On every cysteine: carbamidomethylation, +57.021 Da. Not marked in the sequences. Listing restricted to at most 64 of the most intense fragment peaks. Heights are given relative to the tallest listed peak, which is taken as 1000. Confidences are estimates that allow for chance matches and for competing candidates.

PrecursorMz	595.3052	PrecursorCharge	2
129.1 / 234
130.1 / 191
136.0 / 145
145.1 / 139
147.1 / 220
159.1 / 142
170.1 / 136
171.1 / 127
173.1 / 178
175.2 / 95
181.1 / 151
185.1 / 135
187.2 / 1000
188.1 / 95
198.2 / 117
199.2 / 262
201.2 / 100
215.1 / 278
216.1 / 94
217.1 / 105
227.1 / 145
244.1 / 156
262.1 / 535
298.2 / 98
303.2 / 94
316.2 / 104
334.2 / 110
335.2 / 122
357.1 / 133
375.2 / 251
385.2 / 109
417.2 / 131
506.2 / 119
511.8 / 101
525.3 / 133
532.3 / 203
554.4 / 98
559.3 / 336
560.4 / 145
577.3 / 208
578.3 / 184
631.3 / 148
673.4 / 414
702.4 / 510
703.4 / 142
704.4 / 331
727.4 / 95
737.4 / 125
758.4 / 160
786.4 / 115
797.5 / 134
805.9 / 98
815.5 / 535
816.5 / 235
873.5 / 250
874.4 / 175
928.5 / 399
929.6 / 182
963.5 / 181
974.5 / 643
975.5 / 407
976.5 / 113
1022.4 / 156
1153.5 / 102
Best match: NM[+15.9949]ILAVDNQR, high, 99%
PTMs: oxidation on M2
Monoisotopic mass: 1188.5921 Da
Precursor error: +3.1 ppm
Intensity explained: 34%
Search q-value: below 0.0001
Species: Nitrosopumilus maritimus
Measured neutral mass: 1188.596 Da
Residues whose order the peaks leave open: N1-M2
Identified fragments:
- y1+, 175.2
- b2-H2O+, 244.1
- b2+, 262.1
- y2+, 303.2
- y5++, 316.2
- b3-H2O+, 357.1
- b3+, 375.2
- y3+, 417.2
- y4+, 532.3
- b5+, 559.3
- b5+ M+1, 560.4
- y5+, 631.3
- y6+, 702.4
- y6+ M+1, 703.4
- y7-H2O+, 797.5
- y7+, 815.5
- y7+ M+1, 816.5
- y8+, 928.5
- y8+ M+1, 929.6

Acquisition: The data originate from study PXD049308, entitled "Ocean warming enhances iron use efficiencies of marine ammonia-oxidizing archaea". Biological source: Nitrosopumilus maritimus SCM1. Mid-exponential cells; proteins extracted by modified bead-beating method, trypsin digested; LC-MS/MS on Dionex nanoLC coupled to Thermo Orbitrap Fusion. The sample: strain: SCM1; material: whole cells; medium: trace metal clean medium with 1 mM ammonia. Protein digestion was performed with trypsin. Mass spectrometer: Orbitrap Fusion. Fragment masses are of low resolution, good to about 0.5 m/z.